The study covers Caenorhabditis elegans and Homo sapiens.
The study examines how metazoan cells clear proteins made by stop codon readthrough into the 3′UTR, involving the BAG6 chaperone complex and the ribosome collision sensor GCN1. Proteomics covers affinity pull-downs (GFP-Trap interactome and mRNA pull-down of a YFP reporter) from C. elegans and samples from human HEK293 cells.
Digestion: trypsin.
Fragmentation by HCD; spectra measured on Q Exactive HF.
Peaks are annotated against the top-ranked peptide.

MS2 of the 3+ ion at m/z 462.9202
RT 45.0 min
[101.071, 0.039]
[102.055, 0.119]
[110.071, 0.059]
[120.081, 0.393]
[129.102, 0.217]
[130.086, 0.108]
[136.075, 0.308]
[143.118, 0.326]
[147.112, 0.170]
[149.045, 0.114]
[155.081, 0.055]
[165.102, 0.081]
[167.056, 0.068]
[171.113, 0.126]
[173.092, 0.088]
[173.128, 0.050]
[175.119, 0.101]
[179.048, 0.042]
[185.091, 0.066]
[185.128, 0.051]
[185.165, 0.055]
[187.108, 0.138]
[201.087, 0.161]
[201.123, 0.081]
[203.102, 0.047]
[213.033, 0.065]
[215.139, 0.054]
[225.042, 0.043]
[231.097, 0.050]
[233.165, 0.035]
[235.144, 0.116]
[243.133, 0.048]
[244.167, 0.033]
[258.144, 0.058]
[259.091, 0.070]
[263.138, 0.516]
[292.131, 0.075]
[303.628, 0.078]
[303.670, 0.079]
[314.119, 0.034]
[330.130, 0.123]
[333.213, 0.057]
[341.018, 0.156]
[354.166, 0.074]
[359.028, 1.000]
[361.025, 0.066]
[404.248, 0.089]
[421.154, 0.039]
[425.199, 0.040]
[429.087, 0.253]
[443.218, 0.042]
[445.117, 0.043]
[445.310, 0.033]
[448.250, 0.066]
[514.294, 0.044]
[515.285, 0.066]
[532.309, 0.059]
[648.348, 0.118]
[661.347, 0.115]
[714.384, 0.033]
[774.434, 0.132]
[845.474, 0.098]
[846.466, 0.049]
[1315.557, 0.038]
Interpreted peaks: 147.112 = y1, 333.213 = y2, 404.248 = y3, 532.309 = y4, 661.347 = y5, 774.434 = y6, 845.474 = y7, 171.113 = b2, 129.102 = y1-18, 130.086 = y1-17, 514.294 = y4-18, 515.285 = y4-17, 258.144 = y4-17^2, 143.118 = a2, 101.071 = Imm-Q, 102.055 = Imm-E
Sequence: VAEELALEQAK[+58.0055]K
Confidence in the match: fair, 75%
Lower-ranked matches: none in contention